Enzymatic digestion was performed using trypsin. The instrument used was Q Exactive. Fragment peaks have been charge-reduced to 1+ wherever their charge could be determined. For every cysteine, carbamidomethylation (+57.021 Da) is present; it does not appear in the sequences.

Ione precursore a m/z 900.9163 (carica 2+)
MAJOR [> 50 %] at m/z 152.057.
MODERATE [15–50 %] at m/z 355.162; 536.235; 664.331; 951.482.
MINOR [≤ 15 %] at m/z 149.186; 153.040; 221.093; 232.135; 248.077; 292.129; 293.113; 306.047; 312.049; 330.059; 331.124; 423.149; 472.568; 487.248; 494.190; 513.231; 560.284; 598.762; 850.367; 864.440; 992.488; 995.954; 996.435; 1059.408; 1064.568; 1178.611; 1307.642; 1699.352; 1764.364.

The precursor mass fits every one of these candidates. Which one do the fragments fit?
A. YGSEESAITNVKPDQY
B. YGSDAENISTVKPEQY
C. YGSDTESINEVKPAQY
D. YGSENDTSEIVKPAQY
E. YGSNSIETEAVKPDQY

Selected: B, YGSDAENISTVKPEQY.

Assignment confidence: confident, 99%
Labelled peaks:
* 951.482 = y8
* 536.235 = y4
* 355.162 = int PEQ
* 664.331 = y5
* 1178.611 = y10
* 331.124 = int GSDA
* 850.367 = b8
* 221.093 = b2
* 292.129 = y2-H2O
* 1307.642 = y11
* 423.149 = b4
* 1064.568 = y9
* 864.440 = y7
* 494.190 = b5
* 293.113 = y2-NH3